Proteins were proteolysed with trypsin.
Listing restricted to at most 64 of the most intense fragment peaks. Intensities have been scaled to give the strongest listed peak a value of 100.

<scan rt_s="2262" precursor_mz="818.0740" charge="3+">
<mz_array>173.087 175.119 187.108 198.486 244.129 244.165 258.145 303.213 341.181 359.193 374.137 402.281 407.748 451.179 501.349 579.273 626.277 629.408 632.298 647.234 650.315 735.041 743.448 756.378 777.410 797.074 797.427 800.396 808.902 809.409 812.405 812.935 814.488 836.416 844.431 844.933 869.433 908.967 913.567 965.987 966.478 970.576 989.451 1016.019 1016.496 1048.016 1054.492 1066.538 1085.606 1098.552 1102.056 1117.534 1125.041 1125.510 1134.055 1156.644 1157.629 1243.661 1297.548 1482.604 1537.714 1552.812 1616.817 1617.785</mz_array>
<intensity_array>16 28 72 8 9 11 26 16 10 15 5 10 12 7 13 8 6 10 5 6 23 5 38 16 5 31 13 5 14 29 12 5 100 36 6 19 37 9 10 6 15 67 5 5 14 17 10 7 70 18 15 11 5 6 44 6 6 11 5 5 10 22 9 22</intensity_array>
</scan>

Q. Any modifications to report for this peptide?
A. Yes. On the peptide: oxidation on M11.

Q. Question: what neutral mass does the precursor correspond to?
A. That works out to 2451.200 Da: (m/z − 1.00728) × 3.

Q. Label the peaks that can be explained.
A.
175.119 y(1)
303.213 y(2)
402.281 y(3)
501.349 y(4)
629.408 y(5)
743.448 y(6)
814.488 y(7)
407.748 y(7)^2
913.567 y(8)
970.576 y(9)
1085.606 y(10)
1156.644 y(11)
1616.817 y(15)
808.902 y(15)^2
844.431 y(16)^2
965.987 y(18)^2
187.108 b(2)
258.145 b(3)
359.193 b(4)
836.416 b(8)
1552.812 y(15)-CH4SO
800.396 y(15)-NH3^2
1125.041 y(21)-NH3^2
341.181 b(4)-H2O
812.405 parent-NH3^3
244.129 internal DK
374.137 internal PEM(ox)
451.179 internal ATYD
647.234 internal PEM(ox)SAD

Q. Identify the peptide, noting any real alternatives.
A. SVATYDKAPEM(ox)SADGVANQVVKR
Assignment confidence: 0.99